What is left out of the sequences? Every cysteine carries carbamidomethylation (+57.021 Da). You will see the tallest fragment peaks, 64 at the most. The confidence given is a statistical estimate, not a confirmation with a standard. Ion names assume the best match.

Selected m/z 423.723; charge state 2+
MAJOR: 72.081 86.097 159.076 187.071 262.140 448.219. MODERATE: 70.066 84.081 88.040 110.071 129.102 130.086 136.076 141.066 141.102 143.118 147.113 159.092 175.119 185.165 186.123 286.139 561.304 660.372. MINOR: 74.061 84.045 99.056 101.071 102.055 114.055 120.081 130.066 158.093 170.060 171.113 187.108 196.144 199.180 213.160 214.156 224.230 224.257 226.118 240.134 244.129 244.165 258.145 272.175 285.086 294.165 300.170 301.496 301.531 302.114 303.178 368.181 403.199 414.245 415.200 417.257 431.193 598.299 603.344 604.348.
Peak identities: {"72.08": "immonium V", "84.08": "immonium K-NH3", "86.10": "immonium L/I", "88.04": "a1+", "129.10": "y1-H2O+", "130.09": "y1-NH3+", "143.12": "AV-CO internal", "147.11": "y1+", "159.08": "a2+", "159.09": "immonium W", "171.11": "AV internal", "185.17": "VL-CO internal", "187.07": "b2+", "213.16": "VL internal", "244.13": "y2-H2O+", "258.15": "a3+", "262.14": "y2+", "272.18": "LW-CO internal", "286.14": "b3+", "300.17": "LW internal", "302.11": "WD internal", "415.20": "LWD internal", "431.19": "y3-NH3+", "448.22": "y3+", "561.30": "y4+", "660.37": "y5+"}
Best hit: DAVLWDK, 99%
Formula: C39H59N9O12
Matched intensity: 74%
Source protein: Depupylase/deamidase Dop (dop, A0ABY6IHC8)
Location: 105-111
Protein's organism: Streptomyces peucetius

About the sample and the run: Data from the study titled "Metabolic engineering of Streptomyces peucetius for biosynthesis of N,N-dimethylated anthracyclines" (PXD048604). Sample origin: Streptomyces peucetius subsp. caesius. Proteins were cut into peptides with trypsin. Acquired on Q Exactive HF with HCD.